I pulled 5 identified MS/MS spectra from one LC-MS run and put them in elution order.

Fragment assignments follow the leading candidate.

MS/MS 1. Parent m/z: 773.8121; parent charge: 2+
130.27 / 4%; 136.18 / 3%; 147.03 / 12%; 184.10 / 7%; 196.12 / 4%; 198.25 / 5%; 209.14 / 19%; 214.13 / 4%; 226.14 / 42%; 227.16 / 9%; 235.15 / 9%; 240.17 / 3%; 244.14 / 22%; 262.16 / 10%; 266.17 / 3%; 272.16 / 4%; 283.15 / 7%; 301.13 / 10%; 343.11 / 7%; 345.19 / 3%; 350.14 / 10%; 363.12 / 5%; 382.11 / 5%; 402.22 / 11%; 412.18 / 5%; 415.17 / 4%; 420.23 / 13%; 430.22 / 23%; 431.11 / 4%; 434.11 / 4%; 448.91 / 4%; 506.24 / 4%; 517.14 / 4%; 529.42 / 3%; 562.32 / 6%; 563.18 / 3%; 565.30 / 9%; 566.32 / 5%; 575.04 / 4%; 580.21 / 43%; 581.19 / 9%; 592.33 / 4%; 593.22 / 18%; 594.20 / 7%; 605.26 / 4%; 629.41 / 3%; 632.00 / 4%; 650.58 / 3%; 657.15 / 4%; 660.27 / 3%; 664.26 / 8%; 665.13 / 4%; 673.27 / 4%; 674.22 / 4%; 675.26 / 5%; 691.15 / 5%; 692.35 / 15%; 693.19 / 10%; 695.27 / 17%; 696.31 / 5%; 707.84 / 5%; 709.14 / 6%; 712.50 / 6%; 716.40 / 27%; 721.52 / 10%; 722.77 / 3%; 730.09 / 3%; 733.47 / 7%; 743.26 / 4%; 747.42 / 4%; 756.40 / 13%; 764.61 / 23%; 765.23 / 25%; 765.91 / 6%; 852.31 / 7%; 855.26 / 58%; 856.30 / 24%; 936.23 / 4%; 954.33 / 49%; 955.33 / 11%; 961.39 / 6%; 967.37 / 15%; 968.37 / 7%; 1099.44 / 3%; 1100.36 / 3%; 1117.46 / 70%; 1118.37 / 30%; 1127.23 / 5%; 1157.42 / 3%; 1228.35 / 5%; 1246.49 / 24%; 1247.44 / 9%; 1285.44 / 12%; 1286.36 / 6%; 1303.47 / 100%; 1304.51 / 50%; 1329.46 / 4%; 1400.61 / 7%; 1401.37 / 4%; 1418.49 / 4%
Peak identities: 147.03 is y1 +K; 262.16 is y2 +D; 363.12 is y3 +T; 420.23 is y4 +G; 580.21 is y5 +C[Carbamidomethyl]; 695.27 is y6 +D; 855.26 is y7 +C[Carbamidomethyl]; 954.33 is y8 +V; 1117.46 is y9 +Y; 1246.49 is y10 +E; 1303.47 is y11 +G; 716.40 is y12^2 +K; 244.14 is b2 +DK; 301.13 is b3 +G; 430.22 is b4 +E; 593.22 is b5 +Y; 692.35 is b6 +V; 852.31 is b7 +C[Carbamidomethyl]; 967.37 is b8 +D; 1285.44 is b11 +C[Carbamidomethyl]GT; 1400.61 is b12 +D; 345.19 is y3-18; 562.32 is y5-18; 1100.36 is y9-17; 226.14 is b2-18; 283.15 is b3-18; 412.18 is b4-18; 675.26 is b6-17; 565.30 is a5; 402.22 is a4 or y4-18; 764.61 is prec-18^2; 136.18 is imm. Y; 431.11 is b4 M+1; 581.19 is y5 M+1; 594.20 is b5 M+1; 696.31 is y6 M+1; 856.30 is y7 M+1; 955.33 is y8 M+1; 968.37 is b8 M+1; 1118.37 is y9 M+1; 1247.44 is y10 M+1; 1304.51 is y11 M+1
Interpretation: DKGEYVC[Carbamidomethyl]DC[Carbamidomethyl]GTDK
ID confidence: very strong
Molecular formula: C61H95N17O26S2 | Explained intensity: 72% | Precursor neutral mass: 1545.610 Da

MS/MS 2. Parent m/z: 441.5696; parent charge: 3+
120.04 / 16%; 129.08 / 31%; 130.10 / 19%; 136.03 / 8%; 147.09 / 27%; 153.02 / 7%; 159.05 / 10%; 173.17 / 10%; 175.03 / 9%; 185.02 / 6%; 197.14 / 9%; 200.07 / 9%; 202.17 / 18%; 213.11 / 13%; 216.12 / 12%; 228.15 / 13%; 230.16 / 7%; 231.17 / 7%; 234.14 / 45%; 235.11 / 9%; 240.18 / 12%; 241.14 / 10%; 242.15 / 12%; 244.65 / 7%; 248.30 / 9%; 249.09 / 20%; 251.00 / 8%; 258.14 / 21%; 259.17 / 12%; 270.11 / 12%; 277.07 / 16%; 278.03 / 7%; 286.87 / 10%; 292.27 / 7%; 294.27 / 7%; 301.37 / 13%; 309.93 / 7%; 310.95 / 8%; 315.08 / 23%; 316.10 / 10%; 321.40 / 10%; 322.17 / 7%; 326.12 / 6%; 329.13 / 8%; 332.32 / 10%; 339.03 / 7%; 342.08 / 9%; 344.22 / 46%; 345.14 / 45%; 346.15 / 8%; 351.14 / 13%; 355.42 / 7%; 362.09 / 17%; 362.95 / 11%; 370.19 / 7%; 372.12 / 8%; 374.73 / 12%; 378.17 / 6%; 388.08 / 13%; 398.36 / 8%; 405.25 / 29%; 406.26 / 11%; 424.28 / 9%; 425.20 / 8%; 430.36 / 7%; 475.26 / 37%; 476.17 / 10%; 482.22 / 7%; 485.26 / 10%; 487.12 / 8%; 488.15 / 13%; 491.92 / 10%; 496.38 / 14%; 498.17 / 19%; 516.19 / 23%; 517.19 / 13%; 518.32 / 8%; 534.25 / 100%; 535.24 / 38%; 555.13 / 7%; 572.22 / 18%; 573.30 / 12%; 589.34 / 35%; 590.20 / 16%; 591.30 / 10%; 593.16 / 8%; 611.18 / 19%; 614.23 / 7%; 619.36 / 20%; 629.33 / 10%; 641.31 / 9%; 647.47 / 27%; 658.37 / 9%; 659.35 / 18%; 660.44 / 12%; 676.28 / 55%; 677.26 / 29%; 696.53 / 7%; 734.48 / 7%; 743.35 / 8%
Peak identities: 147.09 is y1 +K; 234.14 is y2 +S; 475.26 is y4 +LQ; 589.34 is y5 +N; 676.28 is y6 +S; 258.14 is b2 +KE; 405.25 is b3 +F; 534.25 is b4 +E; 734.48 is b6 +IS; 129.08 is y1-18; 216.12 is y2-18; 344.22 is y3-18; 230.16 is a2; 120.04 is imm. F; 406.26 is b3 M+1; 476.17 is y4 M+1; 535.24 is b4 M+1; 590.20 is y5 M+1; 677.26 is y6 M+1
Interpretation: KEFEISNLQSK
ID confidence: very strong
Molecular formula: C58H95N15O20 | Explained intensity: 38% | Precursor neutral mass: 1321.687 Da

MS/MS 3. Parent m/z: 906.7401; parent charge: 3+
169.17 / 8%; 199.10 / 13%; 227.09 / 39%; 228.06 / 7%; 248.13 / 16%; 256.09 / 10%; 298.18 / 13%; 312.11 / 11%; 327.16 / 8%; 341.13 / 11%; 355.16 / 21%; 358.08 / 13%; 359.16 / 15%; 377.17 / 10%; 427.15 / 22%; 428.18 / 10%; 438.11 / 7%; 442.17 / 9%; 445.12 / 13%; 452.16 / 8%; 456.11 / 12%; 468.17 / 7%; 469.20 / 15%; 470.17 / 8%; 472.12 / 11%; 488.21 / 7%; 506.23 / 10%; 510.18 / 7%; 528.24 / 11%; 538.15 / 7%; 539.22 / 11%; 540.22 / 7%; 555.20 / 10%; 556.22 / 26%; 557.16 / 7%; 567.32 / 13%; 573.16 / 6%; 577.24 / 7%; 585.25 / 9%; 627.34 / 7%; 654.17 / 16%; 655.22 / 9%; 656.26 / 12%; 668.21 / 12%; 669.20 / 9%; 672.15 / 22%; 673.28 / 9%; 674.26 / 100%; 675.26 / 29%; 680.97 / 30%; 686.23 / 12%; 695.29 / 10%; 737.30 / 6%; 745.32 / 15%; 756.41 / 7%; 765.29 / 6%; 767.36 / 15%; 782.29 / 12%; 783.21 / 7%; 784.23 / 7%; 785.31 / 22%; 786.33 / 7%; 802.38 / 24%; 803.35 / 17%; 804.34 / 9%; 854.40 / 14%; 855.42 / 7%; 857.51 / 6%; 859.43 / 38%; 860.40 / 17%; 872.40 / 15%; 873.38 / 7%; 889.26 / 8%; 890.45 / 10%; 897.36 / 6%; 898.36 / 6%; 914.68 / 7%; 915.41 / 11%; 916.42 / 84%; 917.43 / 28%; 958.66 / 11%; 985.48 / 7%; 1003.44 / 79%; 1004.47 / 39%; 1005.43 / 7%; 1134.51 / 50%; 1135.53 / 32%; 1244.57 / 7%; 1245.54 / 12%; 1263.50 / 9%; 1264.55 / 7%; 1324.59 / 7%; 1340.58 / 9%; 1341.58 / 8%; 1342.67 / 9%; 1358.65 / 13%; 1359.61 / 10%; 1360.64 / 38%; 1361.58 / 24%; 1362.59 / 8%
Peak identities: 248.13 is y2 +TK; 377.17 is y3 +E; 506.23 is y4 +E; 577.24 is y5 +A; 674.26 is y6 +P; 745.32 is y7 +A; 802.38 is y8 +G; 859.43 is y9 +G; 916.42 is y10 +G; 1003.44 is y11 +S; 1134.51 is y12 +M; 1263.50 is y13 +E; 1360.64 is y14 +P; 680.97 is y14^2; 445.12 is b4; 890.45 is b9; 1244.57 is b13; 1358.65 is b14 +N; 359.16 is y3-18; 488.21 is y4-18; 656.26 is y6-18; 985.48 is y11-18; 1245.54 is y13-18; 857.51 is y18-18^2; 312.11 is b3-18; 427.15 is b4-18; 585.25 is b6-18; 686.23 is b7-18; 872.40 is b9-18; 1340.58 is b14-18; 785.31 is b8-18 or y8-17; 675.26 is y6 M+1; 860.40 is y9 M+1; 873.38 is b9-18 M+1; 917.43 is y10 M+1; 1004.47 is y11 M+1; 1135.53 is y12 M+1; 1264.55 is y13 M+1; 1341.58 is b14-18 M+1; 1359.61 is b14 M+1; 1361.58 is y14 M+1
Interpretation: LSEDGTTVSPAADNPEMSGGGAPAEETK
ID confidence: very strong
Molecular formula: C110H176N30O48S | Explained intensity: 59% | Precursor neutral mass: 2717.198 Da

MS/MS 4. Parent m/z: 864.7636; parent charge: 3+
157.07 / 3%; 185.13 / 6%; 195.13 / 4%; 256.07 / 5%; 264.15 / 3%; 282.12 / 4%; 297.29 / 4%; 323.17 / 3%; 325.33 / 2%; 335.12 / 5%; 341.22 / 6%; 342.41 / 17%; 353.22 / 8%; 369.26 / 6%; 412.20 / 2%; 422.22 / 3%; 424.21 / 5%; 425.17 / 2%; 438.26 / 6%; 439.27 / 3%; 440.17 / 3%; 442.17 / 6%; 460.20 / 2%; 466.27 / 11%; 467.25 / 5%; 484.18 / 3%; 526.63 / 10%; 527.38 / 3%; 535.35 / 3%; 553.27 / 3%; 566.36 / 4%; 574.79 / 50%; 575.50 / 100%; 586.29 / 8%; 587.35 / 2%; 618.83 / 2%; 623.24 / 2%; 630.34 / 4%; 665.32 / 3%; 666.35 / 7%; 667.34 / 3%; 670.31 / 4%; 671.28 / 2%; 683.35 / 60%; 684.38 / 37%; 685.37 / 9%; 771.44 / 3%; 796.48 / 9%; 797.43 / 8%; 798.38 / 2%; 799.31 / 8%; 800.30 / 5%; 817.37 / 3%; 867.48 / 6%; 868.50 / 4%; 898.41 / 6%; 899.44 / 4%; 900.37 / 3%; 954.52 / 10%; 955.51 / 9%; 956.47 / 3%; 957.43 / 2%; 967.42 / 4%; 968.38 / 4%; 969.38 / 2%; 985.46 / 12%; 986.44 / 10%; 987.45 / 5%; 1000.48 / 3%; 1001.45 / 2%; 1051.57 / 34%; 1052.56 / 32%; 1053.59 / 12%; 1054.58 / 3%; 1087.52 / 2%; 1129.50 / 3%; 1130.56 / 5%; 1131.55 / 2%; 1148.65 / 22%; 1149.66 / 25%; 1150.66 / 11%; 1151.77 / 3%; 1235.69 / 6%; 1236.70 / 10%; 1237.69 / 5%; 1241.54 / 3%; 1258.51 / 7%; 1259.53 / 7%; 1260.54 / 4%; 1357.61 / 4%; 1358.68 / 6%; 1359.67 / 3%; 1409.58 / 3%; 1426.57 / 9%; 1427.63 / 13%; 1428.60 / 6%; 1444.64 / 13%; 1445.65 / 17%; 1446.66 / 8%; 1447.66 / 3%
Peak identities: 586.29 is y6; 683.35 is y7 +P; 342.41 is y7^2; 796.48 is y8 +L; 867.48 is y9 +A; 954.52 is y10 +S; 1051.57 is y11 +P; 526.63 is y11^2; 1148.65 is y12 +P; 574.79 is y12^2; 1235.69 is y13 +S; 460.20 is b5; 1000.48 is b10; 1129.50 is b11 +E; 1258.51 is b12 +E; 1357.61 is b13 +V; 1444.64 is b14 +S; 771.44 is b15^2 +P; 157.07 is y1-18; 665.32 is y7-18; 666.35 is y7-17; 442.17 is b5-18; 1241.54 is b12-17; 1426.57 is b14-18; 1427.63 is b14-17; 587.35 is y6 M+1; 667.34 is y7-17 M+1; 868.50 is y9 M+1; 1259.53 is b12 M+1; 1428.60 is b14-17 M+1
Interpretation: EAGTTPAKDEEEVSPPSALPPGLGSR
ID confidence: very strong
Molecular formula: C110H178N30O42 | Explained intensity: 39% | Precursor neutral mass: 2591.269 Da

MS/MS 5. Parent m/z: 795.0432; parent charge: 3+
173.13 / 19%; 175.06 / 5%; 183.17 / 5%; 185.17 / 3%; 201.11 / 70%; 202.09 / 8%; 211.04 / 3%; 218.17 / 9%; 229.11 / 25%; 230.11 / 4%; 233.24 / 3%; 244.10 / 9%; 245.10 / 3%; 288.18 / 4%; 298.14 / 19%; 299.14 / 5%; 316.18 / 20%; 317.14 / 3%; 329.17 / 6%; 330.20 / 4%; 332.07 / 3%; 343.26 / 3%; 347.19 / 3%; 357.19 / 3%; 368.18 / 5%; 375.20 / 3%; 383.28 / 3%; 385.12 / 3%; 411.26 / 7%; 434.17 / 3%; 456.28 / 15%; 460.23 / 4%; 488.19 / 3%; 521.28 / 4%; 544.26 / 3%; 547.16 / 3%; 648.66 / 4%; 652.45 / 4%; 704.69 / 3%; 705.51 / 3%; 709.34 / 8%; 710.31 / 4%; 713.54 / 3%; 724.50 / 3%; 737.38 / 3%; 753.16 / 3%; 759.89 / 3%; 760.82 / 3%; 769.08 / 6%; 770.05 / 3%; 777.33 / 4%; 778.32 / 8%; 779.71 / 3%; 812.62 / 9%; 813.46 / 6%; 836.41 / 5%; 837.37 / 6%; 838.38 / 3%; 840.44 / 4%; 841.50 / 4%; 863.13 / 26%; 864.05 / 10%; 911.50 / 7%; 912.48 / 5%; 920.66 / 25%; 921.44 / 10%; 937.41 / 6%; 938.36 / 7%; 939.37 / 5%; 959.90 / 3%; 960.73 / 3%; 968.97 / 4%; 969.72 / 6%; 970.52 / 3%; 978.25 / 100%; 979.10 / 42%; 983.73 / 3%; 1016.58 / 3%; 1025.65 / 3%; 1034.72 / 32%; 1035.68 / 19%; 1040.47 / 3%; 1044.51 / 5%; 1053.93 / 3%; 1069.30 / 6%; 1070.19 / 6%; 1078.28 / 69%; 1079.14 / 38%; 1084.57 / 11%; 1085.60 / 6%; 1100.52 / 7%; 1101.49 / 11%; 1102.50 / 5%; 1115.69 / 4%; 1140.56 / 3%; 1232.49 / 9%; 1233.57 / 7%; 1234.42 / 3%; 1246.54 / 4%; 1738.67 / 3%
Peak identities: 218.17 is y2 +AK; 347.19 is y3 +E; 434.17 is y4 +S; 521.28 is y5 +S; 709.34 is y7 +GM; 840.44 is y8 +M; 456.28 is y9^2 +A; 1040.47 is y10 +E; 769.08 is y14^2; 812.62 is y15^2 +S; 863.13 is y16^2 +T; 920.66 is y17^2 +D; 978.25 is y18^2 +D; 1034.72 is y19^2 +I; 1078.28 is y20^2 +S; 229.11 is b2 +DL; 316.18 is b3 +S; 544.26 is b5 +ID; 329.17 is y3-18; 298.14 is b3-18; 411.26 is b4-18; 201.11 is a2; 288.18 is a3; 710.31 is y7 M+1
Interpretation: DLSIDDTSQIRVEAMGMSSEAK
ID confidence: very strong
Molecular formula: C96H163N27O39S2 | Explained intensity: 51% | Precursor neutral mass: 2382.108 Da

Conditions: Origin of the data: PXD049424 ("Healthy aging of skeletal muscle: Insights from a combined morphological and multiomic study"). The sample material stems from Homo sapiens. Recorded for this sample: material: skeletal muscle biopsy; clinical group: healthy (no neuromuscular disorder); extract: whole tissue protein lysate, tryptic digest. Digestion: trypsin. For these measurements the instrument was Orbitrap Fusion Lumos and fragmentation was done by HCD. Fragment masses are of low resolution, good to about 0.5 m/z.